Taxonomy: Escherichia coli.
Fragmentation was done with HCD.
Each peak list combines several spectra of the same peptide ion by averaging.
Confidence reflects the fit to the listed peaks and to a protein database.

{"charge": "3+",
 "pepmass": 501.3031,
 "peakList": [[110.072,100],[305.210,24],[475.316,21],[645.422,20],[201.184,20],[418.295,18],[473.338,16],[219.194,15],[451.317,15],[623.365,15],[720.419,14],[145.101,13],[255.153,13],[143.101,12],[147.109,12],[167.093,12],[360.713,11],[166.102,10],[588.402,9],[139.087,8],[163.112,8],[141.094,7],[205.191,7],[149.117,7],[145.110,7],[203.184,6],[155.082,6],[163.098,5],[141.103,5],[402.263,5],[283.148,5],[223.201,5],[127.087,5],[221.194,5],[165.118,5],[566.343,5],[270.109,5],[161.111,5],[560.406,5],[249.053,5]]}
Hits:
  (+304.21)-IGIGHPGDK(+304.21) - 0.99
Elemental formula: C53[13C]14H112N18[15N]2O18 | Monoisotopic mass: 1500.8874 Da | Bond coverage: 8 of 8 | Protein: Peptidyl-tRNA hydrolase (pth, P0A7D1)
Fragment annotation: 110.072 (immonium H) | 127.087 (int. PG-CO) | 155.082 (int. PG) | 270.109 (int. PGD) | 305.210 (whole tag) | 360.713 (y4^2+) | 418.295 (b1) | 451.317 (y1) | 475.316 (b2) | 560.406 (a3) | 566.343 (y2) | 588.402 (b3) | 623.365 (y3) | 645.422 (b4) | 720.419 (y4)